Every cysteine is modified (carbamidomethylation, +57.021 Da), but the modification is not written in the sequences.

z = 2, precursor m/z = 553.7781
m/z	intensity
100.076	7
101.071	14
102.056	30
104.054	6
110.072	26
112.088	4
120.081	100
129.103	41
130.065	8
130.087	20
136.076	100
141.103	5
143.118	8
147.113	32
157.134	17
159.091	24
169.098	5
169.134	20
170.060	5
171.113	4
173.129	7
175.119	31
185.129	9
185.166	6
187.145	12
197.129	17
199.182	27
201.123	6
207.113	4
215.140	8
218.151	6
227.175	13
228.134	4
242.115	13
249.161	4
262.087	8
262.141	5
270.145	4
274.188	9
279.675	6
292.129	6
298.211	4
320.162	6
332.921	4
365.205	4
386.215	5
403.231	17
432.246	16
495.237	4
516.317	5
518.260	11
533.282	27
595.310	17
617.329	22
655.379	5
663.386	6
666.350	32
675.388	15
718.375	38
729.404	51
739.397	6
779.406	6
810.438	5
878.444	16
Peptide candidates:
1. [+27.9949]-VNFTVDEVR - highly likely
Modified residues: formylation on the N-terminus
Calculated mass: 1105.5404 Da
Backbone bonds with an ion: 7 of 8
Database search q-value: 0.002
Protein: Elongation factor 2 (Tb10.70.2650, Q38BE4)
Location: 2-10
Protein's organism: Trypanosoma brucei
Measured neutral mass: 1105.542 Da
Ions assigned: 175.119 (y1), 274.188 (y2), 403.231 (y3), 518.260 (y4), 617.329 (y5), 718.375 (y6), 242.115 (b2), 100.076 (a1), 102.056 (immonium E), 112.088 (immonium R-17), 120.081 (immonium F)

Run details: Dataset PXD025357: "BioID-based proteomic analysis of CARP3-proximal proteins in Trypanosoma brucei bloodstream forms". This one is from Trypanosoma brucei. Sample conditions: material: cells; time: bloodstream form. Protein cleavage by trypsin. Mass spectrometer used: Q Exactive. Processing: isotope clusters collapsed and converted to charge 1; other peaks left as measured.